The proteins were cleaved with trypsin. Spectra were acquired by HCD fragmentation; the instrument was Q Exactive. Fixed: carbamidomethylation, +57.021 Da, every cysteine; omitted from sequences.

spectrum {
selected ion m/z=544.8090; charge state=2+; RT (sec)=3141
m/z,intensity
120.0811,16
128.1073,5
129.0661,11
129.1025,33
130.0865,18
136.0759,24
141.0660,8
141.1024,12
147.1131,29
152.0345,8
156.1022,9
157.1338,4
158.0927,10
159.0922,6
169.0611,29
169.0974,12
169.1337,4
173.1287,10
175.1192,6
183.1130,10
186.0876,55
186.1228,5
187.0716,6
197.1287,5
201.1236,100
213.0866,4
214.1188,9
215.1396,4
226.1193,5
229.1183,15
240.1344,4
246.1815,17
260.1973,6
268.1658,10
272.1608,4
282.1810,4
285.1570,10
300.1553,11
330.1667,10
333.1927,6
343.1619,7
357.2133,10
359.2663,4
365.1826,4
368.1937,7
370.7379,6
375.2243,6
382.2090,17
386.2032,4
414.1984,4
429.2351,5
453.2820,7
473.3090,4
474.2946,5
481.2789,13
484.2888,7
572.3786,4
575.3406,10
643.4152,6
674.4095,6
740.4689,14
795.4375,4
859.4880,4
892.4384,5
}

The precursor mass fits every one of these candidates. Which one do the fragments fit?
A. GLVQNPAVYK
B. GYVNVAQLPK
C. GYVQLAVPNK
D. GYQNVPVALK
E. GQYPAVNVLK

E

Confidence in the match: very strong
Peak identities:
147.1131	y1 +K
260.1973	y2 +L
359.2663	y3 +V
473.3090	y4 +N
572.3786	y5 +V
643.4152	y6 +A
740.4689	y7 +P
370.7379	y7++
186.0876	b2 +GQ
129.1025	y1-H2O
130.0865	y1-NH3
169.0611	b2-NH3
158.0927	a2
268.1658	internal-PAV
285.1570	internal-AVN
382.2090	internal-PAVN
481.2789	internal-PAVNV
136.0759	imm Y